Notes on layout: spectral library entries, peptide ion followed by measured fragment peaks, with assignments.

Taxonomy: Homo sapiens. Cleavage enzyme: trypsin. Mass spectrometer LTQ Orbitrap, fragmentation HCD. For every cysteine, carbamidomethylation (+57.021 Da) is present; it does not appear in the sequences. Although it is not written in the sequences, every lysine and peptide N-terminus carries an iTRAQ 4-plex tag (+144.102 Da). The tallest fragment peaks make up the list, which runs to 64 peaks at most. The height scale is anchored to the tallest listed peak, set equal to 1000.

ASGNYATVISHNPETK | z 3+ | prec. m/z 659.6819
908.458 = 57 b8 / 809.390 = 121 b7 / 801.408 = 37 / 791.379 = 257 b7-H2O / 773.353 = 40 /
732.402 = 275 y5 / 715.382 = 45 y5-NH3 / 708.342 = 179 b6 / 685.398 = 63 / 680.343 = 153 b12^2 /
677.340 = 152 / 673.400 = 44 / 654.009 = 101 precursor-NH3^3 / 637.306 = 229 b5 / 618.359 = 1000 y4 /
614.318 = 56 b11-H2O^2 / 609.311 = 77 a5 / 600.349 = 66 y4-H2O / 579.299 = 81 / 566.320 = 46 /
533.342 = 38 / 521.306 = 72 y3 / 503.297 = 105 y3-H2O / 489.279 = 71 / 477.244 = 39 /
474.244 = 313 b4 / 446.274 = 41 / 443.270 = 81 / 435.232 = 57 y6^2 / 420.258 = 51 /
412.138 = 60 / 405.198 = 38 / 404.297 = 44 / 402.245 = 118 / 401.260 = 36 /
392.264 = 494 y2 / 378.249 = 88 / 374.251 = 37 y2-H2O / 301.198 = 40 / 291.215 = 445 y1 /
274.187 = 42 y1-NH3 / 252.108 = 47 internal HN / 246.193 = 45 / 225.098 = 79 internal SH / 207.087 = 82 internal SH-H2O /
179.092 = 48 / 175.119 = 103 / 173.521 = 62 / 171.076 = 45 / 167.092 = 111 /
167.081 = 36 / 163.119 = 62 / 158.091 = 43 / 155.081 = 63 / 148.890 = 42 /
145.108 = 120 tag ion / 143.081 = 48 / 141.102 = 51 / 136.075 = 181 Y immonium / 129.065 = 44 /
122.071 = 42 / 120.080 = 56 / 110.071 = 290 H immonium / 101.087 = 61
Assignment confidence: confident, 99%

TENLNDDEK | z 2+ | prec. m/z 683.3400
831.396 = 48 b6 / 764.353 = 91 y5 / 716.370 = 36 b5 / 714.353 = 117 / 674.827 = 167 precursor-NH3^2 /
674.333 = 80 precursor-H2O^2 / 666.325 = 36 / 650.310 = 61 y4 / 643.313 = 37 / 631.832 = 31 /
626.315 = 31 / 615.358 = 66 / 615.297 = 38 / 606.786 = 66 / 606.290 = 34 /
602.326 = 101 b4 / 586.293 = 48 / 574.329 = 68 a4 / 573.345 = 32 / 558.338 = 101 /
556.319 = 32 / 548.315 = 51 / 535.283 = 208 y3 / 514.311 = 104 / 491.297 = 49 /
489.241 = 281 b3 / 486.317 = 69 / 461.283 = 1000 / 460.281 = 43 / 459.277 = 42 /
459.232 = 76 / 443.273 = 36 / 420.257 = 555 y2 / 402.246 = 620 y2-H2O / 401.226 = 140 /
388.270 = 33 / 388.195 = 253 / 386.204 = 31 / 375.199 = 53 b2 / 348.236 = 212 /
344.205 = 34 / 341.018 = 42 / 316.210 = 36 / 291.215 = 697 y1 / 274.188 = 38 y1-NH3 /
246.194 = 65 / 246.157 = 69 b1 / 228.182 = 47 / 218.162 = 104 a1 / 204.133 = 39 /
202.129 = 45 / 185.091 = 37 / 175.118 = 50 / 174.135 = 41 / 173.520 = 49 /
171.076 = 76 / 167.081 = 39 / 155.081 = 32 / 145.108 = 214 tag ion / 143.081 = 84 /
141.102 = 46 / 139.086 = 38 / 101.088 = 103 / 100.084 = 32
Assignment confidence: confident, 99%

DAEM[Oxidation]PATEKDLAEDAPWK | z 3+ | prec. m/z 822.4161
801.083 = 318 precursor-CH4SO^3 / 760.415 = 128 y5 / 740.889 = 153 / 730.909 = 104 y10^2 / 726.888 = 86 /
702.391 = 245 / 696.832 = 204 b10^2 / 691.352 = 197 / 685.403 = 189 / 677.352 = 251 /
664.836 = 280 / 645.388 = 859 y4 / 637.335 = 201 / 622.825 = 81 / 607.254 = 294 b4 /
601.341 = 151 / 574.351 = 766 y3 / 556.355 = 100 / 543.258 = 385 b4-CH4SO / 530.304 = 117 /
508.292 = 81 / 480.297 = 89 / 477.298 = 343 y2 / 476.296 = 117 / 460.219 = 733 b3 /
449.283 = 144 / 443.274 = 283 / 442.208 = 81 b3-H2O / 432.224 = 212 a3 / 416.260 = 99 /
402.247 = 82 / 395.207 = 96 / 378.247 = 78 / 348.236 = 104 / 331.178 = 174 b2 /
301.200 = 89 / 291.217 = 1000 y1 / 289.213 = 90 / 272.172 = 171 / 260.139 = 258 b1 /
246.195 = 102 / 226.119 = 151 / 213.086 = 83 / 188.156 = 257 / 181.060 = 84 /
175.119 = 328 / 171.076 = 112 / 167.093 = 378 / 167.081 = 78 / 158.092 = 93 /
155.081 = 82 / 148.891 = 113 / 145.113 = 119 / 145.108 = 272 / 143.081 = 81 /
141.102 = 112 / 136.075 = 142 / 130.065 = 89 / 129.102 = 102 / 129.065 = 108 /
120.081 = 328 / 110.071 = 279 / 103.054 = 182 / 101.087 = 109
Assignment confidence: confident, 99%

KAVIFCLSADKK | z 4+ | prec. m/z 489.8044
836.514 = 150 y5 / 749.484 = 90 y4 / 700.502 = 307 b4 / 692.411 = 97 / 685.394 = 204 y9^2 /
678.447 = 89 y3 / 639.359 = 69 / 628.852 = 564 y8^2 / 605.036 = 103 / 604.701 = 80 /
587.418 = 497 b3 / 564.311 = 69 / 563.418 = 588 y2 / 559.424 = 171 a3 / 555.318 = 404 y7^2 /
546.805 = 119 y7-NH3^2 / 546.307 = 75 y7-H2O^2 / 475.302 = 746 y6^2 / 458.799 = 171 / 449.284 = 79 /
424.289 = 96 b5^2 / 419.312 = 380 / 418.760 = 1000 y5^2 / 418.259 = 75 / 417.311 = 88 b1 /
415.319 = 95 / 410.291 = 117 / 402.247 = 137 / 390.284 = 105 / 388.266 = 164 /
375.246 = 208 y4^2 / 350.754 = 297 b4^2 / 348.237 = 57 / 347.253 = 66 / 339.725 = 76 y3^2 /
336.757 = 150 / 327.217 = 63 / 304.210 = 67 / 301.200 = 68 / 294.212 = 593 b3^2 /
291.216 = 864 y1 / 282.213 = 911 y2^2 / 280.215 = 878 / 280.179 = 114 / 246.127 = 88 /
244.679 = 203 b2^2 / 244.186 = 65 / 230.682 = 222 / 228.186 = 164 / 209.161 = 318 b1^2 /
195.163 = 511 / 175.119 = 138 / 167.093 = 226 / 165.102 = 130 / 163.119 = 311 /
145.113 = 306 / 145.107 = 236 / 136.076 = 99 / 133.043 = 112 C(cam) immonium / 132.081 = 112 /
130.065 = 126 / 120.081 = 590 F immonium / 103.054 = 165 / 101.088 = 101
Assignment confidence: probable, 90%

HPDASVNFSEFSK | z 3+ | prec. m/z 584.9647
866.429 = 79 / 804.891 = 181 / 741.390 = 272 y5 / 733.380 = 135 b6-H2O / 731.356 = 100 /
654.360 = 282 y4 / 652.313 = 83 b5 / 636.354 = 124 y4-H2O / 634.307 = 417 b5-H2O / 565.288 = 94 b4 /
560.287 = 155 / 559.953 = 92 / 559.289 = 144 / 551.626 = 232 / 551.293 = 121 y8^2 /
535.296 = 74 / 525.317 = 701 y3 / 523.293 = 93 / 521.282 = 91 / 494.249 = 181 b3 /
480.768 = 80 / 477.295 = 120 / 473.282 = 82 / 451.246 = 66 / 444.238 = 76 /
438.282 = 380 / 434.754 = 140 / 428.229 = 65 / 409.716 = 98 / 404.299 = 103 /
402.250 = 164 / 390.283 = 88 / 388.268 = 68 / 378.248 = 835 y2 / 348.235 = 108 /
340.202 = 600 / 317.657 = 68 b5-H2O^2 / 308.173 = 67 / 304.210 = 89 / 301.197 = 88 /
298.721 = 82 / 291.215 = 1000 y1 / 282.688 = 69 / 282.170 = 167 b1 / 246.193 = 104 /
213.086 = 96 internal PD / 182.072 = 187 / 179.064 = 81 / 175.118 = 130 / 167.093 = 450 /
158.092 = 91 / 145.113 = 86 / 145.108 = 317 / 143.117 = 76 / 141.102 = 96 /
136.076 = 109 / 132.080 = 90 / 130.065 = 251 / 124.086 = 70 / 122.071 = 79 /
120.081 = 677 F immonium / 110.071 = 227 H immonium / 103.054 = 395 / 101.087 = 161
Assignment confidence: confident, 99%